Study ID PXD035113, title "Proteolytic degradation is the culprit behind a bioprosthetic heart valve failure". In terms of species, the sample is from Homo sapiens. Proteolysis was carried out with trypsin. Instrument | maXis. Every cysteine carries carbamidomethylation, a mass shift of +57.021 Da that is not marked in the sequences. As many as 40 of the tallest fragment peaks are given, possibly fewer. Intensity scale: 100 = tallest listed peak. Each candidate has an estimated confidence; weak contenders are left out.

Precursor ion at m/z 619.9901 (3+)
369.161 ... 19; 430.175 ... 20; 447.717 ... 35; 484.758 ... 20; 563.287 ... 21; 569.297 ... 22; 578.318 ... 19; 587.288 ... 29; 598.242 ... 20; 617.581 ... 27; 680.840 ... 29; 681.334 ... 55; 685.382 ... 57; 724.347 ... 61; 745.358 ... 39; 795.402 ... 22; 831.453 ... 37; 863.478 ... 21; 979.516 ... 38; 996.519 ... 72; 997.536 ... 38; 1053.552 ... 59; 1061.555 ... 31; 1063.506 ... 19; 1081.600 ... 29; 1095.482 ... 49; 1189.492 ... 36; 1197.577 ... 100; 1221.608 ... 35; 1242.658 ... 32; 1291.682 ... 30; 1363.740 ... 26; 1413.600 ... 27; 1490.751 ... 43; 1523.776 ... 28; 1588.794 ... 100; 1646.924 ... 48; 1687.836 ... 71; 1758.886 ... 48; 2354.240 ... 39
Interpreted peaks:
| m/z | ion |
|---|---|
| 680.840 | y12^2 |
| 745.358 | y13^2 |
| 1588.794 | y14 |
| 1687.836 | y15 |
| 563.287 | y15^3 |
| 1758.886 | y16 |
Rank 1: VAVVEYHDGSHAYIGLK (0.90)
Modifications: none
Calculated monoisotopic mass: 1856.9421 Da
From protein: von Willebrand factor (VWF, P04275)
Protein positions: 1316-1332
Taxon: Homo sapiens
Stretches of unproven order: Y6-K17